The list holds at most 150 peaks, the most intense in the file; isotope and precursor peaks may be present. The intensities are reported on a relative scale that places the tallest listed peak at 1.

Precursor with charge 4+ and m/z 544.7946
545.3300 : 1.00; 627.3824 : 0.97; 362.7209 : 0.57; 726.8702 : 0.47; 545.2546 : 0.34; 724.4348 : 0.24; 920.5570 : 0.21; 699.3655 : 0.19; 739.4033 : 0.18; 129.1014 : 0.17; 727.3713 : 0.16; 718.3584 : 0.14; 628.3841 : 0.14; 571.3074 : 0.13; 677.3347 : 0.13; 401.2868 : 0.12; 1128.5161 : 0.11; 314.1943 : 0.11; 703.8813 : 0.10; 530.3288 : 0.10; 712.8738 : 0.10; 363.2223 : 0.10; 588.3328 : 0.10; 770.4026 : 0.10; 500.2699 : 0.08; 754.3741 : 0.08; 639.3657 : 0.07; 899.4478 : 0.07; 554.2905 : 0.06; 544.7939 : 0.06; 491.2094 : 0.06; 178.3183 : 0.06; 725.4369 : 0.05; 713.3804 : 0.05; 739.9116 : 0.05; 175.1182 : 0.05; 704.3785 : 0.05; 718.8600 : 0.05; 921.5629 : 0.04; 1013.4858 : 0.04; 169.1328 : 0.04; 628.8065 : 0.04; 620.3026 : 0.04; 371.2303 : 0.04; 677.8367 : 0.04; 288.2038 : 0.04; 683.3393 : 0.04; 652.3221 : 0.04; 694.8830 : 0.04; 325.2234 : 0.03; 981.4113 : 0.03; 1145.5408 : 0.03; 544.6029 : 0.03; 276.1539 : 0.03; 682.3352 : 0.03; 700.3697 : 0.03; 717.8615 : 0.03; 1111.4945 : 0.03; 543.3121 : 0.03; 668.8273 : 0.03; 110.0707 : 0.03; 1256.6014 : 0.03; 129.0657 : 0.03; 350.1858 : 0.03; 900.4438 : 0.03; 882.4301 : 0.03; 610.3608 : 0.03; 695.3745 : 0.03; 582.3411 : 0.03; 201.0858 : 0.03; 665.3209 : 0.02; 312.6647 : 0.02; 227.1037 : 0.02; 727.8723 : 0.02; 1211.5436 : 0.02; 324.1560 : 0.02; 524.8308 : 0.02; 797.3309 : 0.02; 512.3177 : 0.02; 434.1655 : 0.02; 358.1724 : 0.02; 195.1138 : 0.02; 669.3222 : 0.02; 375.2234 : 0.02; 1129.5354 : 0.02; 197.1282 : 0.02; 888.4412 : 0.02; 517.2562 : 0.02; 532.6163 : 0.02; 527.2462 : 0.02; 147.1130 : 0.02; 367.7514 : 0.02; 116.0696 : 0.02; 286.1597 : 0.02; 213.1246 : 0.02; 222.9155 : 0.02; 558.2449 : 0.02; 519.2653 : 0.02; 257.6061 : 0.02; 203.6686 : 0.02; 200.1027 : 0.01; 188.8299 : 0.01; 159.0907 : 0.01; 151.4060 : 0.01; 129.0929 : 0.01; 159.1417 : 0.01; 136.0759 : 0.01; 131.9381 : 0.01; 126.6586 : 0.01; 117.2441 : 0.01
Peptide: KIEEAQAENDKPVPPEIIR (near certain)
Calculated monoisotopic mass: 2175.1535 Da; Bonds covered: 16 of 18; Residues whose order the peaks leave open: K1-E3
Peak annotations: internal PV-CO at 169.1328; y1 at 175.1182; internal PP at 195.1138; internal PV at 197.1282; internal AQ at 200.1027; internal EA at 201.0858; internal PE at 227.1037; b5++ at 286.1597; y2 at 288.2038; y5++ at 314.1943; internal PPE at 324.1560; internal KPV at 325.2234; b6++ at 350.1858; internal NDK at 358.1724; y6++ at 362.7209; y6++ M+1 at 363.2223; b3 at 371.2303; y3 at 401.2868; b4 at 500.2699; y4-H2O at 512.3177; y9++ at 524.8308; y4 at 530.3288; a5 at 543.3121; p++++ at 544.7939; b5 at 571.3074; y10++ at 582.3411; y5-NH3 at 610.3608; b11-NH3++ at 620.3026; y5 at 627.3824; y5 M+1 at 628.3841; b11++ at 628.8065; y11++ at 639.3657; b12-NH3++ at 668.8273; b12++ at 677.3347; b12++ M+1 at 677.8367; b6-NH3 at 682.3352; y12-H2O++ at 694.8830; y12-NH3++ at 695.3745; b6 at 699.3655; b6 M+1 at 700.3697; y12++ at 703.8813; y12++ M+1 at 704.3785; b13-H2O++ at 717.8615; b13-NH3++ at 718.3584; b13-NH3++ M+1 at 718.8600; y6 at 724.4348; y6 M+1 at 725.4369; b13++ at 726.8702; b13++ M+1 at 727.3713; b13++ M+2 at 727.8723; y13++ at 739.4033; y13++ M+1 at 739.9116; b7 at 770.4026; b16++ at 888.4412; b8 at 899.4478; b8 M+1 at 900.4438; y8 at 920.5570; y8 M+1 at 921.5629; b9 at 1013.4858; b10-NH3 at 1111.4945; b10 at 1128.5161; b11 at 1256.6014

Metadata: Species in the dataset: Yarrowia lipolytica and Rhodotorula toruloides. Sample conditions: strain: IFO0880; material: cells; method: label-free data-dependent acquisition, Orbitrap Fusion Lumos. The digestion used trypsin. MS/MS fragmentation: HCD.